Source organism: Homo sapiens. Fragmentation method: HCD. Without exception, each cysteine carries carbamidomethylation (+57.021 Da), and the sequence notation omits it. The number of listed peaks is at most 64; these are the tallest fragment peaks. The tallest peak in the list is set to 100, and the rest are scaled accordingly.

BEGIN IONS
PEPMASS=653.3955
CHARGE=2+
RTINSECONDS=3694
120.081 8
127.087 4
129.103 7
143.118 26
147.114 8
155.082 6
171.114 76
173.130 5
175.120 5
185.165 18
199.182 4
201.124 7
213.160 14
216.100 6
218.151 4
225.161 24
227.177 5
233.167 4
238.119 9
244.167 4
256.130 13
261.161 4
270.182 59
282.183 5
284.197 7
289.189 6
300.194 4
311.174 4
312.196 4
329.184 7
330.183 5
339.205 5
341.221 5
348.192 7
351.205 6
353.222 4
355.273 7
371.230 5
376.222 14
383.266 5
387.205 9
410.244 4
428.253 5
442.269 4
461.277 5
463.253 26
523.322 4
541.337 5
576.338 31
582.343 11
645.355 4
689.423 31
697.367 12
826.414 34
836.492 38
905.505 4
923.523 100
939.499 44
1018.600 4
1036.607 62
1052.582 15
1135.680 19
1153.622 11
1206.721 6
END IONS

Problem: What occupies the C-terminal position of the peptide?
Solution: Lysine (K).

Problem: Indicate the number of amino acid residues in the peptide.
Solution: 13 residues.

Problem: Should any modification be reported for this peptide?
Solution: No, nothing to report.

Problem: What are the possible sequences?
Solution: VAVLSFILSSAAK
P(correct): 0.99
Alternatives: none

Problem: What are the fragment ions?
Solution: {"120.081": "imm F", "129.103": "y1-H2O+", "143.118": "a2+", "147.114": "y1+", "171.114": "b2+", "185.165": "int. VL-CO", "199.182": "int. IL-CO", "201.124": "y2-NH3+", "213.160": "int. VL", "218.151": "y2+", "227.177": "int. IL", "233.167": "int. FI-CO", "261.161": "int. FI", "270.182": "b3+", "282.183": "int. VLS-H2O", "284.197": "int. AVL", "289.189": "y3+", "300.194": "int. VLS", "330.183": "int. LSF-H2O", "348.192": "int. LSF", "355.273": "a4+", "371.230": "int. AVLS", "376.222": "y4+", "383.266": "b4+", "461.277": "int. LSFI", "463.253": "y5+", "576.338": "y6+", "689.423": "y7+", "836.492": "y8+", "905.505": "y9-H2O+", "923.523": "y9+", "1018.600": "y10-H2O+", "1036.607": "y10+", "1135.680": "y11+", "1206.721": "y12+"}